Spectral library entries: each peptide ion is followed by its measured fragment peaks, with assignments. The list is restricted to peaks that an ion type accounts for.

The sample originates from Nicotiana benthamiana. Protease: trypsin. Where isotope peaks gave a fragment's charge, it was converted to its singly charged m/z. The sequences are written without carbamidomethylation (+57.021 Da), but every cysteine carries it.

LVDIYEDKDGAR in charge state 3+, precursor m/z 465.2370
<pre>
102.055, int 2.8 (E immonium)
136.075, int 29.0 (Y immonium)
175.119, int 10.7 (y1)
185.165, int 57.7 (a2)
213.160, int 12.4 (b2)
303.177, int 15.8 (y3)
328.187, int 6.8 (b3)
392.182, int 2.8 (int. DIY)
408.140, int 2.8 (int. YED)
418.204, int 9.1 (y4)
546.298, int 11.0 (y5)
661.326, int 23.9 (y6)
772.357, int 9.3 (y7-H2O)
790.368, int 35.0 (y7)
953.431, int 100.0 (y8)
1066.515, int 24.4 (y9)
1164.522, int 4.1 (y10-NH3)
1181.542, int 79.1 (y10)
1280.609, int 23.6 (y11)
</pre>
Confidence in the match: 99%

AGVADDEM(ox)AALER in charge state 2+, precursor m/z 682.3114
<pre>
129.066, int 5.3 (b2)
129.102, int 14.2 (int. GV-CO)
143.118, int 7.1 (int. VA-CO)
157.097, int 8.1 (int. GV)
159.076, int 3.1 (int. AD-CO)
171.113, int 7.5 (int. VA)
175.119, int 19.2 (y1)
187.071, int 7.0 (int. AD)
200.139, int 5.5 (a3)
228.134, int 71.7 (b3)
271.175, int 13.0 (a4)
286.138, int 6.3 (int. VAD)
299.171, int 14.6 (b4)
302.098, int 5.7 (int. ADD)
304.162, int 16.2 (y2)
343.162, int 4.5 (int. GVAD)
414.200, int 7.5 (b5)
417.246, int 21.3 (y3)
475.716, int 3.8 (y8++)
488.282, int 24.7 (y4)
559.320, int 34.5 (y5)
568.747, int 8.2 (y10++)
642.357, int 11.8 (y6-CH4SO)
706.354, int 29.4 (y6)
771.399, int 14.5 (y7-CH4SO)
817.392, int 4.5 (y7-H2O)
835.397, int 29.0 (y7)
886.427, int 18.9 (y8-CH4SO)
950.424, int 44.7 (y8)
1001.453, int 44.1 (y9-CH4SO)
1047.443, int 6.2 (y9-H2O)
1065.450, int 92.9 (y9)
1072.490, int 55.2 (y10-CH4SO)
1118.478, int 7.3 (y10-H2O)
1136.487, int 100.0 (y10)
1235.556, int 3.9 (y11)
1363.616, int 18.0 (precursor)
</pre>
Confidence in the match: 99%

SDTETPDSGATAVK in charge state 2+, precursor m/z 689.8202
<pre>
129.102, int 3.3 (y1-H2O)
130.086, int 1.5 (y1-NH3)
147.113, int 6.4 (y1)
175.071, int 2.2 (a2)
203.066, int 10.6 (b2)
203.102, int 3.2 (int. TE-CO)
213.087, int 4.8 (int. PD)
217.082, int 1.8 (int. DT)
231.097, int 10.8 (int. TE)
246.181, int 1.2 (y2)
276.118, int 1.7 (a3)
286.103, int 10.0 (b3-H2O)
304.114, int 9.9 (b3)
314.134, int 3.5 (int. TPD)
317.219, int 6.5 (y3)
332.145, int 6.0 (int. TET)
415.146, int 8.9 (b4-H2O)
418.266, int 1.6 (y4)
433.156, int 5.4 (b4)
516.191, int 11.2 (b5-H2O)
534.201, int 4.7 (b5)
546.326, int 1.2 (y6)
633.356, int 7.4 (y7)
637.295, int 1.9 (y13-H2O++)
748.382, int 4.9 (y8)
827.421, int 1.9 (y9-H2O)
845.435, int 100.0 (y9)
928.474, int 3.1 (y10-H2O)
946.482, int 33.6 (y10)
1057.512, int 2.2 (y11-H2O)
1075.526, int 9.5 (y11)
1158.566, int 5.9 (y12-H2O)
</pre>
Confidence in the match: 99%

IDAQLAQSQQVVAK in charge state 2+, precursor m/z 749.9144
<pre>
101.071, int 8.9 (Q immonium)
129.102, int 6.8 (y1-H2O)
130.086, int 3.9 (y1-NH3)
147.113, int 14.6 (y1)
171.113, int 3.3 (int. VA)
187.071, int 4.3 (int. DA)
200.103, int 19.6 (int. AQ)
201.123, int 8.5 (a2)
214.155, int 3.3 (int. QL-CO)
216.099, int 2.4 (int. QS)
218.150, int 21.6 (y2)
229.118, int 28.7 (b2)
242.150, int 3.9 (int. QL)
300.155, int 13.6 (b3)
313.188, int 8.3 (int. AQL)
315.130, int 20.3 (int. DAQ)
317.218, int 18.1 (y3)
344.157, int 2.5 (int. QSQ)
384.226, int 2.5 (int. AQLA)
400.219, int 5.0 (a4)
410.204, int 5.5 (b4-H2O)
411.188, int 2.2 (b4-NH3)
416.287, int 6.9 (y4)
428.214, int 34.2 (b4)
443.228, int 2.5 (int. SQQV)
513.303, int 6.1 (a5)
524.274, int 4.2 (b5-NH3)
541.297, int 10.8 (b5)
544.344, int 6.3 (y5)
612.335, int 7.1 (b6)
672.404, int 6.5 (y6)
759.435, int 39.4 (y7)
870.469, int 11.5 (y8-NH3)
887.493, int 36.7 (y8)
941.507, int 7.5 (y9-NH3)
958.531, int 100.0 (y9)
1054.592, int 3.5 (y10-NH3)
1071.615, int 54.5 (y10)
1181.668, int 6.8 (y11-H2O)
1182.652, int 3.1 (y11-NH3)
1199.678, int 3.3 (y11)
1385.748, int 3.8 (y13)
</pre>
Confidence in the match: 99%

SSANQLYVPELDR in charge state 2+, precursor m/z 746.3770
<pre>
101.071, int 8.1 (Q immonium)
102.055, int 4.6 (E immonium)
136.076, int 14.5 (Y immonium)
175.119, int 30.5 (y1)
186.087, int 5.2 (int. AN)
201.123, int 10.0 (int. LD-CO)
215.139, int 6.5 (int. EL-CO)
228.098, int 5.9 (b3-H2O)
229.118, int 5.0 (int. LD)
243.109, int 9.6 (int. NQ)
243.134, int 5.4 (int. EL)
343.124, int 6.2 (b4-NH3)
360.151, int 8.1 (b4)
403.231, int 5.3 (y3)
471.182, int 9.2 (b5-NH3)
488.208, int 11.8 (b5)
601.296, int 4.2 (b6)
629.324, int 80.3 (y5)
728.392, int 42.0 (y6)
891.455, int 100.0 (y7)
1004.539, int 52.0 (y8)
1132.603, int 17.1 (y9)
1246.644, int 6.5 (y10)
</pre>
Confidence in the match: 99%